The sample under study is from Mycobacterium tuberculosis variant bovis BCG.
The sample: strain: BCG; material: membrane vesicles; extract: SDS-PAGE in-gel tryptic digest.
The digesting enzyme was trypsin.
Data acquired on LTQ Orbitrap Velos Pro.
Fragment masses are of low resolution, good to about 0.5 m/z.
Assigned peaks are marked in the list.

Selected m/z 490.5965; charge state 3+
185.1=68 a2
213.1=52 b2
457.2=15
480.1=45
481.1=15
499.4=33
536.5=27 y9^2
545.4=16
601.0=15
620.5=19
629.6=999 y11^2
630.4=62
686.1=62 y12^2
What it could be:
1) VIGEFVDHLGLDR [0.90]
Elemental formula: C66H104N18O20; Theoretical neutral mass: 1468.7674 Da; Precursor error: +0.2 ppm; Intensity explained: 85%; Protein's organism: Mycobacterium tuberculosis; Neutral mass: 1468.768 Da; Residues the ladder does not order: G3-E4, F5-R13